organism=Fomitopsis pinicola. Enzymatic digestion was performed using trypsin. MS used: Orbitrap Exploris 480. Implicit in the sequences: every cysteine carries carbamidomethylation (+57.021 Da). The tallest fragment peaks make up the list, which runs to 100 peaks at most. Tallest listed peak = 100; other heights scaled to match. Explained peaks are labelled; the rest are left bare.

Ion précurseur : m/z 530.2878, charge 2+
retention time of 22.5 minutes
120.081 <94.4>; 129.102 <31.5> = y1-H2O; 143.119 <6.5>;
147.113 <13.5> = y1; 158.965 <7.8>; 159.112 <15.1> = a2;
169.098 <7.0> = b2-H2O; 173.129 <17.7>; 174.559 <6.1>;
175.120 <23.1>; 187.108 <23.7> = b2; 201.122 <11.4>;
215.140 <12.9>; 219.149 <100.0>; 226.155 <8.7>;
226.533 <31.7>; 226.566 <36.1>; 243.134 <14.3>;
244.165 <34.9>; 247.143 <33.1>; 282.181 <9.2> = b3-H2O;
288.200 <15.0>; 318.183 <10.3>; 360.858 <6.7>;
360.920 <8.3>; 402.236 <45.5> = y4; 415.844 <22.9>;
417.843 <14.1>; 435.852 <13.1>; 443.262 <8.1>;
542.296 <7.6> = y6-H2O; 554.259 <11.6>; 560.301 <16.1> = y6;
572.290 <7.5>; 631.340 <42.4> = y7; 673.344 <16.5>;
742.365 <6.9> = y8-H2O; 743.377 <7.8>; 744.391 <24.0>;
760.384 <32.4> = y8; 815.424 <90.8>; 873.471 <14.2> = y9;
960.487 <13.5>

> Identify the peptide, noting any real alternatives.
VSLEAGTPASK, probability 0.99
Another precursor seems to contribute: FVAATEAGAPK [z=2] - 244.17 is y2, 247.14 is b2, 318.18 is b3, 443.26 is y5, 744.39 is y8, 815.42 is y9